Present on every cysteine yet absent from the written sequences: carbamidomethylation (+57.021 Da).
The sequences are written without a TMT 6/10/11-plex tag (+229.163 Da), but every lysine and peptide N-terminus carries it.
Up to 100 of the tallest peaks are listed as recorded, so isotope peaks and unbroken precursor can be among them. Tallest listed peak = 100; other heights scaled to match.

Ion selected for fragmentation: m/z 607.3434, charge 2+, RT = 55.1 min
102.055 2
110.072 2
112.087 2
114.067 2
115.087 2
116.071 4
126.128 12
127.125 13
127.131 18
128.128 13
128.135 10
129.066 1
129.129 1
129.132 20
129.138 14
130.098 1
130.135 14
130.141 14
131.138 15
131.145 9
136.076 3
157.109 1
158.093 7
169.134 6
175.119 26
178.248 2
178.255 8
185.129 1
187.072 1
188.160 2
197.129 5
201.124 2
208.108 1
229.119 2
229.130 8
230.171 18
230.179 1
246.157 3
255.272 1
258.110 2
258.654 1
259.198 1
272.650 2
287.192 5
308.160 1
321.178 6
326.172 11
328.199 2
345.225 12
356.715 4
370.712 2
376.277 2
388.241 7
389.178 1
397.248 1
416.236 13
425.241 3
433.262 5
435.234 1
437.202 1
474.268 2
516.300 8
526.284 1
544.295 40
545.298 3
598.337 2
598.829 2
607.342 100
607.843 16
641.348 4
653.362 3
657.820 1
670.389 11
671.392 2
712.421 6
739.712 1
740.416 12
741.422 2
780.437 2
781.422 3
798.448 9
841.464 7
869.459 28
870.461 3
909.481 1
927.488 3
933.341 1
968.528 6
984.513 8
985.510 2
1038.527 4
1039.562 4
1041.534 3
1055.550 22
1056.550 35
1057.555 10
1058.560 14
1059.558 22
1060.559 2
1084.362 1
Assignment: GEQPVEVAR
Chance of being right: 99%
Mods: only the fixed ones | Chemical formula: C49[13C]4H89N14[15N]O17 | Monoisotopic mass: 1212.6665 Da | Explained intensity: 76% | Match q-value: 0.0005 | From protein: 1-(5-phosphoribosyl)-5-[(5-phosphoribosylamino)methylideneamino] imidazole-4-carboxamide isomerase (hisA, B8FP23) | Residues: 31-39 | Observed mass: 1212.672 Da | Specificity: one end was not made by the enzyme | Residues whose order the peaks leave open: none
Peak identities: 102.055 immonium E | 112.087 immonium R-NH3 | 126.128 reporter ion | 127.125 reporter ion | 127.131 reporter ion | 128.128 reporter ion | 128.135 reporter ion | 129.129 reporter ion | 129.132 reporter ion | 129.138 reporter ion | 130.135 reporter ion | 130.141 reporter ion | 131.138 reporter ion | 131.145 reporter ion | 157.109 y1-H2O | 158.093 y1-NH3 | 169.134 int. PV-CO | 175.119 y1 | 197.129 int. PV | 201.124 int. VE-CO | 229.119 int. VE | 229.130 y2-NH3 | 230.171 cleaved tag | 246.157 y2 | 258.110 int. EQ | 259.198 a1 | 287.192 b1 | 308.160 int. PVE-H2O | 326.172 int. PVE | 328.199 y3-NH3 | 345.225 y3 | 388.241 a2 | 416.236 b2 | 425.241 int. PVEV | 474.268 y4 | 516.300 a3 | 526.284 b3-H2O | 544.295 b3 | 545.298 b3 M+1 | 598.337 precursor-H2O++ | 598.829 precursor-NH3++ | 607.342 precursor++ | 607.843 precursor++ M+1 | 641.348 b4 | 653.362 y6-NH3 | 670.389 y6 | 671.392 y6 M+1 | 712.421 a5 | 740.416 b5 | 741.422 b5 M+1 | 780.437 y7-H2O | 781.422 y7-NH3 | 798.448 y7 | 841.464 a6 | 869.459 b6 | 870.461 b6 M+1 | 909.481 y8-H2O | 927.488 y8 | 968.528 b7 | 1039.562 b8

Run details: Species sampled: Desulfitobacterium hafniense DCB-2. Sample details: strain: DCB-2; material: cells; extract: OFF-Gel peptide fraction; fraction: 02. The digesting enzyme was trypsin. Acquisition details: instrument Orbitrap Fusion Lumos, fragmentation HCD.